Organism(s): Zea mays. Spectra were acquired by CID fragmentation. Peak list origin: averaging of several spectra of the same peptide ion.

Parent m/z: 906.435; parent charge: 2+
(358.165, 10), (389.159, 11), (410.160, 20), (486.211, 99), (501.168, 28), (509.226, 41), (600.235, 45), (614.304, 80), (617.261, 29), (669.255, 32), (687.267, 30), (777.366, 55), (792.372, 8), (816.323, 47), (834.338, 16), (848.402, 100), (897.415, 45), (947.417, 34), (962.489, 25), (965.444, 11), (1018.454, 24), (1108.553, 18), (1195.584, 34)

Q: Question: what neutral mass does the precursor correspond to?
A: The expression (m/z − 1.00728) × 2 evaluates to 1810.855 Da.

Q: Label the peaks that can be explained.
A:
m/z 389.159: y4
m/z 486.211: y5 +P
m/z 614.304: y6 +K
m/z 777.366: y7 +Y
m/z 848.402: y8 +A
m/z 1108.553: y10 +FI
m/z 1195.584: y11 +S
m/z 358.165: b3 +QTQ
m/z 617.261: b5 +C[Carbamidomethyl]V
m/z 501.168: b4-NH3
m/z 600.235: b5-NH3
m/z 687.267: b6-NH3
m/z 834.338: b7-NH3
m/z 947.417: b8-NH3
m/z 1018.454: b9-NH3
m/z 897.415: precursor-H2O^2

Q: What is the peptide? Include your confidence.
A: QTQC[Carbamidomethyl]VSFIAYKPPGSE
Assignment confidence: 0.99

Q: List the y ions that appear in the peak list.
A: y4, y5, y6, y7, y8, y10 and y11.

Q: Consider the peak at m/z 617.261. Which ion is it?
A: You are looking at b5 at m/z 617.261, which corresponds to the first 5 residues (QTQCV), charge 1+.